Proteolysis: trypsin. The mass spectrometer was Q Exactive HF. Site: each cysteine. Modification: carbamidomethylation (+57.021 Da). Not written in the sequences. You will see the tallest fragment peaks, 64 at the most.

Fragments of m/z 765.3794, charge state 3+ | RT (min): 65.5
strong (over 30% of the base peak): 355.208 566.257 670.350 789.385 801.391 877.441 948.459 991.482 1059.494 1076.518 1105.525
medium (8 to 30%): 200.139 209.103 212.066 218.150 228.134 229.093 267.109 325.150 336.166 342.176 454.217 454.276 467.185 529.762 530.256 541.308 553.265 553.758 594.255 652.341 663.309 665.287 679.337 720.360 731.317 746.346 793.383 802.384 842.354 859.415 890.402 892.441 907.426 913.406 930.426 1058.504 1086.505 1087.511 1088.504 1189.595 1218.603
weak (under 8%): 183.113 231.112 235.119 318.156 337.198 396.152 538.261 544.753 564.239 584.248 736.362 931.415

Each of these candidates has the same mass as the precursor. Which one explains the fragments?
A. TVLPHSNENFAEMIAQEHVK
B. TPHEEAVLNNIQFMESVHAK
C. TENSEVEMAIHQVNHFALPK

B
Number of matched b and y ions: 0 for A, 17 for B and 0 for C.

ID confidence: firm
Matched peaks:
218.150: y(2)
355.208: y(3)
454.276: y(4)
541.308: y(5)
670.350: y(6)
801.391: y(7)
948.459: y(8)
1076.518: y(9)
1189.595: y(10)
336.166: b(3)
594.255: b(5)
665.287: b(6)
877.441: b(8)
991.482: b(9)
1105.525: b(10)
553.265: b(10)^2
1218.603: b(11)
200.139: y(2)-18
337.198: y(3)-18
652.341: y(6)-18
1058.504: y(9)-18
1059.494: y(9)-17
529.762: y(9)-18^2
318.156: b(3)-18
746.346: b(7)-18
1087.511: b(10)-18
1088.504: b(10)-17
544.753: b(10)-17^2
566.257: a(5)
209.103: internal HA
228.134: internal LN
229.093: internal NN
235.119: internal PH
267.109: internal HE
342.176: internal LNN
396.152: internal HEE
467.185: internal HEEA
564.239: internal PHEEA
663.309: internal PHEEAV